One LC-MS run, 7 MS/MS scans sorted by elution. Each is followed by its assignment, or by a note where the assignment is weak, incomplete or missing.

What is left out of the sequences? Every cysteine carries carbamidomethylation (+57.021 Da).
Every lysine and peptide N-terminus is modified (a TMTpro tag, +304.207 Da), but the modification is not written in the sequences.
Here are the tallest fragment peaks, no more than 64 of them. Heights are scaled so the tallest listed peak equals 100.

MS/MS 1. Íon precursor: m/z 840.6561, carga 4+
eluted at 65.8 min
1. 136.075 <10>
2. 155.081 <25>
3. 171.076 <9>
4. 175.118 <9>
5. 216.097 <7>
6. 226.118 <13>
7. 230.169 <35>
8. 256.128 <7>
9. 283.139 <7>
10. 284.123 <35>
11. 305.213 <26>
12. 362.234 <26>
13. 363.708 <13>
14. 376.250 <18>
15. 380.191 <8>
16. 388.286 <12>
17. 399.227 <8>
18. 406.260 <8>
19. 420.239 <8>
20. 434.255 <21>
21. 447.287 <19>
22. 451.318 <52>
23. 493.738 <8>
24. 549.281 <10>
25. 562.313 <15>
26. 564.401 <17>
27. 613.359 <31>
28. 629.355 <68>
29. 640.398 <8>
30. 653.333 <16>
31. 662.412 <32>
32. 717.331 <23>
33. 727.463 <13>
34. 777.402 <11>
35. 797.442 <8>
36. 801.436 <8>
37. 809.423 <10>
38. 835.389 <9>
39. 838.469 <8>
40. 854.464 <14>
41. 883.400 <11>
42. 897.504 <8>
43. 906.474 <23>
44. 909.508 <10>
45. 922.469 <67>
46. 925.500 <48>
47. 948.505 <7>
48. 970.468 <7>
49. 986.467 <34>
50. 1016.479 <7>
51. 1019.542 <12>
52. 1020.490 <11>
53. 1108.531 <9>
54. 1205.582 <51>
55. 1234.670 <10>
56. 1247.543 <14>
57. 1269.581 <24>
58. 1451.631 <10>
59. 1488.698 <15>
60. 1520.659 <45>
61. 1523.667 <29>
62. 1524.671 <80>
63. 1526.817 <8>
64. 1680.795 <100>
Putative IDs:
#1 GPP(ox)GPAGAPGPQGFQGNPGEPGEP(ox)GVSGPM(ox)GPR (confidence 30%)
Precursor neutral mass: 3358.595 Da
Ions assigned: {"629.355": "b4", "922.469": "y10-64", "1205.582": "y13-64", "925.500": "b8", "986.467": "y10", "362.234": "b1", "305.213": "tag ion", "1269.581": "y13", "717.331": "y7", "653.333": "y7-64", "1488.698": "y16-64", "854.464": "b7", "809.423": "y9-64", "1108.531": "y12-64", "175.118": "y1", "797.442": "b6", "897.504": "a8", "493.738": "y10^2"}

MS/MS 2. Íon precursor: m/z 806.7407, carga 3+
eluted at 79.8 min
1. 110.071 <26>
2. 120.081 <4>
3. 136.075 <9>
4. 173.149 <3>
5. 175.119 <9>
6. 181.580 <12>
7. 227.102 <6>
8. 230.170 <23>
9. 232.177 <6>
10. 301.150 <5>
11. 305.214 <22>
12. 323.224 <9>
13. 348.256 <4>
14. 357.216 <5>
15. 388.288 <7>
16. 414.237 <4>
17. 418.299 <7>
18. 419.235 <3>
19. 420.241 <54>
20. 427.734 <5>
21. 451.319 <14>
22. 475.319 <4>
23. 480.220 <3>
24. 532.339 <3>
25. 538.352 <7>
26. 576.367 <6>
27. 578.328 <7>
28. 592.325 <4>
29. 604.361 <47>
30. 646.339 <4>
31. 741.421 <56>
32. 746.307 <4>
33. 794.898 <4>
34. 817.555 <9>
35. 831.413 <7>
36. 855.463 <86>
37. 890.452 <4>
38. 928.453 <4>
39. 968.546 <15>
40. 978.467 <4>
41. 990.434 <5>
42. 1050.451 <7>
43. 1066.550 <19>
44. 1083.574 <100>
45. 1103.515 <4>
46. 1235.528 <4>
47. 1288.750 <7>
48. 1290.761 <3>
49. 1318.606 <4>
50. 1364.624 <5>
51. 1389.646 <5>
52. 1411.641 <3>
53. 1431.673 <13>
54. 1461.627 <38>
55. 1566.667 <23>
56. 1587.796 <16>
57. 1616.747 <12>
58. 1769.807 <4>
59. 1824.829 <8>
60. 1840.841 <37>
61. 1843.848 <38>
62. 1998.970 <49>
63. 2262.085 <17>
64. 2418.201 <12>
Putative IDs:
#1 DPEGQPGGELMLGGTDSK, carrying a sodium ion in place of a proton (+21.982 Da) at an undetermined site (confidence 35%)
Precursor neutral mass: 2417.200 Da
Ions assigned: {"420.241": "b1", "1998.970": "y17", "305.214": "tag ion", "1587.796": "y13", "451.319": "y1", "2418.201": "parent", "831.413": "b5", "538.352": "y2", "890.452": "y6", "646.339": "b3"}

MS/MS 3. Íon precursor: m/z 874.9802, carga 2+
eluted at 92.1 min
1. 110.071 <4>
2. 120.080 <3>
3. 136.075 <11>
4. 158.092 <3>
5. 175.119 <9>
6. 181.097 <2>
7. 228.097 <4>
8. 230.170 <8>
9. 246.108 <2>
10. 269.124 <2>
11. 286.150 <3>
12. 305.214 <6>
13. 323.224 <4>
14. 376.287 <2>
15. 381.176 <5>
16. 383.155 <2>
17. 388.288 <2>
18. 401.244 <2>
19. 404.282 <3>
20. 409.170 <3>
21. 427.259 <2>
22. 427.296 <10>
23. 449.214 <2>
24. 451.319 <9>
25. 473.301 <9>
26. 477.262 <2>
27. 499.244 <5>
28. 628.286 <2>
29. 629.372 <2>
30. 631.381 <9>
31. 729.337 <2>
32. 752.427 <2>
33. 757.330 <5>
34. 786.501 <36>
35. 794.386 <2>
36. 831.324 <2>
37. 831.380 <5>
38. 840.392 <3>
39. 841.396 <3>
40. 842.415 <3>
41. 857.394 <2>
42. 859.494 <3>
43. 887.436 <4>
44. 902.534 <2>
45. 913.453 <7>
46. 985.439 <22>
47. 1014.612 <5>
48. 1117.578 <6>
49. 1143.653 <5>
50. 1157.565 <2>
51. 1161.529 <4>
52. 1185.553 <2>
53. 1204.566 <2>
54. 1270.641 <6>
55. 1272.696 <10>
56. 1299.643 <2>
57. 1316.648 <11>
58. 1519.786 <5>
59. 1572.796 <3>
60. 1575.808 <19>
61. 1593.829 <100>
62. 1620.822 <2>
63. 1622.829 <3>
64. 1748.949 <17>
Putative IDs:
#1 GDEELDSLIK with a sodium ion in place of a proton (+21.982 Da) (unlocalised) (confidence 40%)
Precursor neutral mass: 1747.946 Da
Ions assigned: {"985.439": "b6", "1748.949": "parent", "1272.696": "y8", "451.319": "y1", "305.214": "tag ion", "1143.653": "y7", "1014.612": "y6", "1185.553": "b8", "477.262": "b2", "1157.565": "a8"}

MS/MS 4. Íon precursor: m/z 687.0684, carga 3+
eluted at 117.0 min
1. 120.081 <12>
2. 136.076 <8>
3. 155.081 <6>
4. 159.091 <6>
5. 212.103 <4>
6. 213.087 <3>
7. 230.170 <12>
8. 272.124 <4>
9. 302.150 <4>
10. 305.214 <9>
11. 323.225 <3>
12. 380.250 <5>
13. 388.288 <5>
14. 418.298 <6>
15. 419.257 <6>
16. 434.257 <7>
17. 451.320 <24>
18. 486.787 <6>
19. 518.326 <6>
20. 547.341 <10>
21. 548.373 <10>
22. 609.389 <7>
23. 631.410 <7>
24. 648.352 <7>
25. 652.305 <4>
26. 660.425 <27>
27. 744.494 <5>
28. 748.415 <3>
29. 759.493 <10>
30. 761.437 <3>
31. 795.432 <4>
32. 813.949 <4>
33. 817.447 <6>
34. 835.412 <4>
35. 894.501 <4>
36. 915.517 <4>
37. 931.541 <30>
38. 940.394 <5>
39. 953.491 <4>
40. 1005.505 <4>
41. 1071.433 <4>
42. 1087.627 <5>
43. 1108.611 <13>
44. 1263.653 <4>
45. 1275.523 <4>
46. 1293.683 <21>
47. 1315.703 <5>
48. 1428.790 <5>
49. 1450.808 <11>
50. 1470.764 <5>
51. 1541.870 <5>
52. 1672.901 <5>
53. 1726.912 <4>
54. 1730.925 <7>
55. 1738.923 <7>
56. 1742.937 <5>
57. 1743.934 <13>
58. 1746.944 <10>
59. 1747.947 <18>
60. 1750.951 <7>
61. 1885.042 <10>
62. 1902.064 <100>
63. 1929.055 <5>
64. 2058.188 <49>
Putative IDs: no reliable match
Precursor neutral mass: 2058.183 Da

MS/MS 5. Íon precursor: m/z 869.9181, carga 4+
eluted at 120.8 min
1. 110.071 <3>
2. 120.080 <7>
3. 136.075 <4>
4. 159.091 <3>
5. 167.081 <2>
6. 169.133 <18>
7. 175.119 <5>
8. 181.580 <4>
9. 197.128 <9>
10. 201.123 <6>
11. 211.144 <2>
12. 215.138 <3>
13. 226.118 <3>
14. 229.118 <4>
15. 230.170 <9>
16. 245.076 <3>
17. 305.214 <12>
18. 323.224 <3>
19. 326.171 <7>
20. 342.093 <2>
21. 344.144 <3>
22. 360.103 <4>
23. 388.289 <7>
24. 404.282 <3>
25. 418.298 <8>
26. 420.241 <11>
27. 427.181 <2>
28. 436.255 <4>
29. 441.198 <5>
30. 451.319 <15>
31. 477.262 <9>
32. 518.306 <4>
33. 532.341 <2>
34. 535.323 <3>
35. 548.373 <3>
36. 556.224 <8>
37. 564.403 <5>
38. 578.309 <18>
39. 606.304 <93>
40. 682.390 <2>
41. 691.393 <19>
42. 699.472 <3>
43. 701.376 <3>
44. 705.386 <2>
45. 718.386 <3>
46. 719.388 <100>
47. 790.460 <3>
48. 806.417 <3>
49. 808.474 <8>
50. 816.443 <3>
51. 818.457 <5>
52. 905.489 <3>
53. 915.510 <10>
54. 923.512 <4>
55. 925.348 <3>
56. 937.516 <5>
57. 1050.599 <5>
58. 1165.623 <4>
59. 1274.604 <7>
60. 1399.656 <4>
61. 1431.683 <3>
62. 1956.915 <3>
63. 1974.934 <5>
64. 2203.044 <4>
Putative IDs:
#1 DGELPVEDDIDLSDVELDDLEKDEL with a calcium ion in place of two protons (+37.947 Da); the site is not settled (confidence 90%)
Precursor neutral mass: 3475.643 Da
Ions assigned: {"719.388": "b4", "606.304": "b3", "691.393": "a4", "169.133": "int(PV-28)", "578.309": "a3", "305.214": "tag ion", "420.241": "b1", "915.510": "b6", "477.262": "b2", "197.128": "int(PV)", "556.224": "int(PVEDD)", "808.474": "y4", "326.171": "int(PVE)", "1274.604": "b9", "201.123": "int(LS)", "1974.934": "y14", "937.516": "y5", "1050.599": "y6", "441.198": "int(PVED)", "229.118": "int(VE)", "1165.623": "y7", "360.103": "int(EDD)", "2203.044": "y16", "701.376": "b4-18", "344.144": "int(VED)", "790.460": "y4-18", "1956.915": "y14-18", "1431.683": "y9", "816.443": "b5", "245.076": "int(ED)", "806.417": "int(EKDE)", "211.144": "int(LP)", "342.093": "int(EDD-18)"}

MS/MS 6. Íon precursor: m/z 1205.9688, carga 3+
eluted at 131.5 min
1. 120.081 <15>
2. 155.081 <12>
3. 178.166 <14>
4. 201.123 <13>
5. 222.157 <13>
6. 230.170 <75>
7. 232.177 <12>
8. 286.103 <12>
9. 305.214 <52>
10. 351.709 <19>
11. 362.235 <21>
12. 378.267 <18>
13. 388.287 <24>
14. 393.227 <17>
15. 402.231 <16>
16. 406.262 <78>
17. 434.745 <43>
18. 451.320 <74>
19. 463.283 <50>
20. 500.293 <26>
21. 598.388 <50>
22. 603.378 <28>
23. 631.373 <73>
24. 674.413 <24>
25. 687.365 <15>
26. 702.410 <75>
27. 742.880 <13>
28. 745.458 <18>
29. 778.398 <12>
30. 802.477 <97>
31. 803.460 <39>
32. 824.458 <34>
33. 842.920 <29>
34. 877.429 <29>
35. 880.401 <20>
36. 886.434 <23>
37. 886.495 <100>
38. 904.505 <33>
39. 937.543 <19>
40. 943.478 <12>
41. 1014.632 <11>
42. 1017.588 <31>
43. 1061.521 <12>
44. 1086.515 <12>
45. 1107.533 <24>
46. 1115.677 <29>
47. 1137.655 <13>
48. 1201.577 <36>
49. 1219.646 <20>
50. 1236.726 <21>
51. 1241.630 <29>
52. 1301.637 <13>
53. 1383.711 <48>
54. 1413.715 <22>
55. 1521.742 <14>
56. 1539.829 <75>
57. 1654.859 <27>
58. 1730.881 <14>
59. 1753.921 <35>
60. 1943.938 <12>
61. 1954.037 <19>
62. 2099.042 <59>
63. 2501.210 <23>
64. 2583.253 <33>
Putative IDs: not identified
Precursor neutral mass: 3614.885 Da

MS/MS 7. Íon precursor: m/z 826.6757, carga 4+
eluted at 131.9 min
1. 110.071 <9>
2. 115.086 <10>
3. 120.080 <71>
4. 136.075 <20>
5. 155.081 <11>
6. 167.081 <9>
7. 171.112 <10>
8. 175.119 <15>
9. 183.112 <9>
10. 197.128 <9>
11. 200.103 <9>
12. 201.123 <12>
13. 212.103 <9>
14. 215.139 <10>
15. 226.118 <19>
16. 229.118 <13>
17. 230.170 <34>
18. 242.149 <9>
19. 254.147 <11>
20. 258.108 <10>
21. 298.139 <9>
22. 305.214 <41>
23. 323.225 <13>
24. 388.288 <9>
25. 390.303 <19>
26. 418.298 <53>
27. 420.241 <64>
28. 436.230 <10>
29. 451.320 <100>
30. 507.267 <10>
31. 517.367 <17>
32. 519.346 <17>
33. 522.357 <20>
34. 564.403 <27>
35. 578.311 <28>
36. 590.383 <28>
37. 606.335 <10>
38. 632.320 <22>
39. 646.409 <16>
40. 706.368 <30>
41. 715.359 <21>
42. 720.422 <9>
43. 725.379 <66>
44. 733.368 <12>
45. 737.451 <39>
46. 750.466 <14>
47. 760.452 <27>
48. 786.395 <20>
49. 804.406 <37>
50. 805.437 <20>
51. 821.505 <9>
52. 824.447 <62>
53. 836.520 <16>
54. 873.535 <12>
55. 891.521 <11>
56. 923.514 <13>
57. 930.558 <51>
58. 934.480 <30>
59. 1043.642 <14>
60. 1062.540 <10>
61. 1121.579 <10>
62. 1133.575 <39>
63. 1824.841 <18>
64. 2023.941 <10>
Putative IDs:
#1 DPDTAIDDAQVELDAQALFQAGELK, carrying a sodium ion in place of a proton (+21.982 Da) at an undetermined site (confidence 40%)
Precursor neutral mass: 3302.674 Da
Ions assigned: {"451.320": "y1", "120.080": "Imm-F", "420.241": "b1", "305.214": "tag ion", "804.406": "b5", "564.403": "y2", "632.320": "b3", "715.359": "b4-18", "786.395": "b5-18", "1824.841": "b14", "750.466": "y4", "733.368": "b4", "258.108": "int(AGE)", "2023.941": "b16", "821.505": "y5"}

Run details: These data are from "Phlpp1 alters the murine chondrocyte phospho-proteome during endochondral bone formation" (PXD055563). The sample derives from Mus musculus. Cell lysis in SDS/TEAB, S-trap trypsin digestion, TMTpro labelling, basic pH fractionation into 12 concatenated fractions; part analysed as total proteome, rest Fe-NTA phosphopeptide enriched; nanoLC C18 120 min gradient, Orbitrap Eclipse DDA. Recorded for this sample: material: chondrocytes; extract: total protein (unenriched); fraction: 05. Digest: trypsin.